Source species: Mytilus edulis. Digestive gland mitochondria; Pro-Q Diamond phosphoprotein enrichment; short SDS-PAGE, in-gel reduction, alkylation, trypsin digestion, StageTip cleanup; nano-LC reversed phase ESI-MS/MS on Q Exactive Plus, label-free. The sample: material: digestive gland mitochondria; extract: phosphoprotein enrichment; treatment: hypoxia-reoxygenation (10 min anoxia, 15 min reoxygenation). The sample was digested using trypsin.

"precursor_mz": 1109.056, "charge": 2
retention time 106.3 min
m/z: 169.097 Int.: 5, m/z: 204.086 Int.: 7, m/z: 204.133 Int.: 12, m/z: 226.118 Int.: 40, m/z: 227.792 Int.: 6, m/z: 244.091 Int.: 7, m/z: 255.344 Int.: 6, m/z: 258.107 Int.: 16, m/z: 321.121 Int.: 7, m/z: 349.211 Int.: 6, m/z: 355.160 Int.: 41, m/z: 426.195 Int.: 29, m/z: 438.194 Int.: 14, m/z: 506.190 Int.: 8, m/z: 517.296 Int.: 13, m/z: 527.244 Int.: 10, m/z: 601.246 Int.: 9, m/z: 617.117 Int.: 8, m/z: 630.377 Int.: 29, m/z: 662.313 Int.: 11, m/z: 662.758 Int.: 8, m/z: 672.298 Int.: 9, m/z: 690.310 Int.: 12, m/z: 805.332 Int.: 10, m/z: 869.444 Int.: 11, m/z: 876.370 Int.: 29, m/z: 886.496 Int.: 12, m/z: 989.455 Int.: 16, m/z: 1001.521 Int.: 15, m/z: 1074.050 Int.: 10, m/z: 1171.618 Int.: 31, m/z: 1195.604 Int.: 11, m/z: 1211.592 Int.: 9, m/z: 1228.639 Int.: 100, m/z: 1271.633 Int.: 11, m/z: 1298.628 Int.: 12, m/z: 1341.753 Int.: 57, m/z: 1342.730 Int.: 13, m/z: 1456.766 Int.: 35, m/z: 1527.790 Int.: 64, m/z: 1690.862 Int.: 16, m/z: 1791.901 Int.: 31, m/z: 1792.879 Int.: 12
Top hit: APQETYADIGGLDQQIQEIK
Posterior probability: 0.99
Close rivals: nothing close
Mods: none
Theoretical neutral mass: 2216.0961 Da
Backbone bonds with an ion: 12 of 19
Identified fragments: 169.097 = b(2); 226.118 = internal PQ; 244.091 = internal DQ; 258.107 = internal QE; 355.160 = internal PQE; 426.195 = b(4); 517.296 = y(4); 527.244 = b(5); 630.377 = y(5); 662.313 = a(6); 672.298 = b(6)-H2O; 690.310 = b(6); 876.370 = b(8); 886.496 = y(7); 989.455 = b(9); 1001.521 = y(8); 1171.618 = y(10); 1228.639 = y(11); 1341.753 = y(12); 1456.766 = y(13); 1527.790 = y(14); 1690.862 = y(15); 1791.901 = y(16)